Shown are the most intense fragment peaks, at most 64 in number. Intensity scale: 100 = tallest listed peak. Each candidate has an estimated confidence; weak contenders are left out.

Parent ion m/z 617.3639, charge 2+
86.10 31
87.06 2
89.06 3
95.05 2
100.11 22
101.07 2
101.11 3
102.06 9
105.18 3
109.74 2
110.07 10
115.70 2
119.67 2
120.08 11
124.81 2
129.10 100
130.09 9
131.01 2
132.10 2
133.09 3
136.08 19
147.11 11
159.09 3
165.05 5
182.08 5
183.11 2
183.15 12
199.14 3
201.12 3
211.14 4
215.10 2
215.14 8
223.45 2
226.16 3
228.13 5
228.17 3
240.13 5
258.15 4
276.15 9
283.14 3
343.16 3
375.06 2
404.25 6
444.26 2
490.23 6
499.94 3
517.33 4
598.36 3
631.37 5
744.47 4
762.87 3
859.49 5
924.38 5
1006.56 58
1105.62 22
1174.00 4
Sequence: KVFDINLKEK 98%
Molecular formula: C57H96N14O16
Monoisotopic mass: 1232.7129 Da
Intensity explained: 67%
Backbone bonds with an ion: 9 of 9
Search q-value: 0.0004
Protein: Myeloid cell nuclear differentiation antigen (MNDA, P41218)
Measured neutral mass: 1232.713 Da
Residues whose order the peaks leave open: none
Peaks accounted for: 86.10 = immonium L/I, 87.06 = immonium N, 101.11 = a1, 102.06 = immonium E, 120.08 = immonium F, 129.10 = y1-H2O, 130.09 = y1-NH3, 147.11 = y1, 211.14 = b2-NH3, 228.13 = int IN, 228.17 = b2, 258.15 = y2-H2O, 276.15 = y2, 343.16 = int DIN, 404.25 = y3, 490.23 = int FDIN, 517.33 = y4, 631.37 = y5, 744.47 = y6, 859.49 = y7, 1006.56 = y8, 1105.62 = y9

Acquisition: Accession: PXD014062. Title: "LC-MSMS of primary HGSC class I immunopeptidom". The material is from Homo sapiens. Tumor homogenized in CHAPS lysis buffer; MHC class I peptides immunoprecipitated with W6/32 antibody beads, dried; nano-LC C18 56-min gradient on Q Exactive HF, data-dependent top-20 MS/MS. Sample details: material: ovarian tumor tissue; clinical group: high-grade serous ovarian carcinoma; extract: MHC class I immunoprecipitated peptides (W6/32). The peptides went into the measurement without being digested by a protease. Acquisition instrument: Q Exactive HF.